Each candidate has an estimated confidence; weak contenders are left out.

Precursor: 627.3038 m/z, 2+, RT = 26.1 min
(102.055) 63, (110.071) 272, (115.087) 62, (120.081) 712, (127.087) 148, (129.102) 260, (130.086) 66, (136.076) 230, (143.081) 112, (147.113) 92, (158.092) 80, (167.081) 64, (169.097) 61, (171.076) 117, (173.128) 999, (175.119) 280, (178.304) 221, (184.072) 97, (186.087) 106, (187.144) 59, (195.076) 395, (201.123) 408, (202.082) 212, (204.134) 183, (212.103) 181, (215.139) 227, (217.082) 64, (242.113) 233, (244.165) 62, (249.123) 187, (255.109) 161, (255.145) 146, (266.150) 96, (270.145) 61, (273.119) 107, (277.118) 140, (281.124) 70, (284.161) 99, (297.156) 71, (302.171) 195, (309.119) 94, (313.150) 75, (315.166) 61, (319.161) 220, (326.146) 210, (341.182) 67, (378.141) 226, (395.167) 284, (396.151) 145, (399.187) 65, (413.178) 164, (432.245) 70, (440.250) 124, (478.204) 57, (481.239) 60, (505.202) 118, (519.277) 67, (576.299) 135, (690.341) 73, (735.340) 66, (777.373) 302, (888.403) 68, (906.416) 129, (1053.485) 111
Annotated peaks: y1 +K = 147.113 | y2 +G = 204.134 | y3 +D = 319.161 | y4 +I = 432.245 | y5 +S = 519.277 | y6 +G = 576.299 | y7 +N = 690.341 | y8 +S = 777.373 | y9 +E = 906.416 | y10 +F = 1053.485 | b2 +SL = 201.123 | y1-H2O = 129.102 | y1-NH3 = 130.086 | y9-H2O = 888.403 | a2 = 173.128 | Imm-E = 102.055 | Imm-F = 120.081
ID: SLFESNGSIDGK
ID confidence: 0.99
PTMs: none
Molecular formula: C53H84N14O21
Calculated mass: 1252.5935 Da
Precursor error: -0.4 ppm
Explained intensity: 38%
Backbone bonds with an ion: 10 of 11
Protein: EF-hand domain-containing protein (O3P69_014047, A0AAW0SU72)
Location: 199-210
Measured neutral mass: 1252.593 Da
Stretches of unproven order: S1-L2

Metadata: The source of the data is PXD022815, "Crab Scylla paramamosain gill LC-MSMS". Sample organism: Scylla paramamosain. The proteins were cleaved with trypsin. The spectra come from Orbitrap Fusion Lumos, and fragmentation was by HCD.